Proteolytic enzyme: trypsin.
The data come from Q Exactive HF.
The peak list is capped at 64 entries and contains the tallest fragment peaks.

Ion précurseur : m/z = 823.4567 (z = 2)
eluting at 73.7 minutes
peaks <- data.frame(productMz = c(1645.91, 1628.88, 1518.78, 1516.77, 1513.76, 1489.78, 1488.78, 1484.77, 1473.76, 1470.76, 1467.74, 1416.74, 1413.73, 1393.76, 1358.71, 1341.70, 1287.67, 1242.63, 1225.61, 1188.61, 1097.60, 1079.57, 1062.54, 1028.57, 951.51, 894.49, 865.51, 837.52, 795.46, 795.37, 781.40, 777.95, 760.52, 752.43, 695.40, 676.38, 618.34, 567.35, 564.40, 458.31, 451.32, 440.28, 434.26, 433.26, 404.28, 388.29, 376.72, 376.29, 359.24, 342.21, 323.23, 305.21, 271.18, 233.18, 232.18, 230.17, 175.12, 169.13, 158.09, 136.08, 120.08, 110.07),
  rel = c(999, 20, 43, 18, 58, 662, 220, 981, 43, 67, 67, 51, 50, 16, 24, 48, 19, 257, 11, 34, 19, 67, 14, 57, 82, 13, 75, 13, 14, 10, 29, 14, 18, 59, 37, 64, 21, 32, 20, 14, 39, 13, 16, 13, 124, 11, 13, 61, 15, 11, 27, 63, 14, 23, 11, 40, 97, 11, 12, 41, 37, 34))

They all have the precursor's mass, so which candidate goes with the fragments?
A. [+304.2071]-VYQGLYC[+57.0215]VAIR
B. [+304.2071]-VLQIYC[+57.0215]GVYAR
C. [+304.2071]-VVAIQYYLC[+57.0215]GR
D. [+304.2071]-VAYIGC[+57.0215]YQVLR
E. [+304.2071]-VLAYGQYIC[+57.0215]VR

A, sequence [+304.2071]-VYQGLYC[+57.0215]VAIR. Matched fragment ions of the b and y series: 18 for A, 3 for B, 3 for C, 4 for D and 3 for E.

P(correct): 99%
Peak identities:
175.12  y1
359.24  y3
458.31  y4
618.34  y5
781.40  y6
894.49  y7
951.51  y8
1079.57  y9
1242.63  y10
404.28  b1
567.35  b2
695.40  b3
752.43  b4
865.51  b5
1028.57  b6
1188.61  b7
1287.67  b8
1358.71  b9
158.09  y1-NH3
271.18  y2-NH3
342.21  y3-NH3
1062.54  y9-NH3
1225.61  y10-NH3
376.29  a1
837.52  a5
1645.91  parent
136.08  immonium Y
305.21  intact tag